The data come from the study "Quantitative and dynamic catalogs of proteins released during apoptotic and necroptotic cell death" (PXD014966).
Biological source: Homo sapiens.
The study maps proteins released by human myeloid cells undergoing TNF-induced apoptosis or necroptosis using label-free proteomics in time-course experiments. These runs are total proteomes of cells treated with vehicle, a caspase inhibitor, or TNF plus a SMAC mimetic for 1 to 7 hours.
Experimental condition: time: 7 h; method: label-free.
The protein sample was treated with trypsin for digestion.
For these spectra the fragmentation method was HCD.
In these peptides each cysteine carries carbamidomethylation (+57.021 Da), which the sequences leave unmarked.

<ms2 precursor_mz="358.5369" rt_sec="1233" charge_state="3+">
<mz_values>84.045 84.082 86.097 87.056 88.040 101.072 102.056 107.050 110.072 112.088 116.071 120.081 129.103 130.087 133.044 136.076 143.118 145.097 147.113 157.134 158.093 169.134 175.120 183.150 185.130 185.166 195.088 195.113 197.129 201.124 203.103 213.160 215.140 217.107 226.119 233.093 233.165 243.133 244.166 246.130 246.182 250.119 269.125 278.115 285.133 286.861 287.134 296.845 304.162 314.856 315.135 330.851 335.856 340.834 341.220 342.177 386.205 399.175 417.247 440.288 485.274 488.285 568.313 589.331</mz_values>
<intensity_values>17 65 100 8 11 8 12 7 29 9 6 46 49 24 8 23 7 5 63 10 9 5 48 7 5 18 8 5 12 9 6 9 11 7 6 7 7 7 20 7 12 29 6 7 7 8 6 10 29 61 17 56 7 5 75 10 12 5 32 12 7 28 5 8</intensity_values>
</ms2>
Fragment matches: 84.05 is immonium E-H2O, 84.08 is immonium K-NH3, 86.10 is immonium L/I, 101.07 is immonium Q, 102.06 is immonium E, 112.09 is immonium R-NH3, 158.09 is y(1)-NH3+, 175.12 is y(1)+, 287.13 is y(2)-NH3+, 304.16 is y(2)+, 386.21 is b(3)+, 417.25 is y(3)+, 485.27 is b(4)+, 488.29 is y(4)+, 568.31 is b(5)-H2O+, 589.33 is y(5)+
Possible peptides: {"KQEVTAIER": "99%"}
Matched intensity: 34%
Backbone bonds with an ion: 6 of 8
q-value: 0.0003
From protein: Protein FAM114A2 (FAM114A2, Q9NRY5)
Position in protein: 405-413
Neutral mass: 1072.589 Da
Order not fixed by the main ion series: K1-E3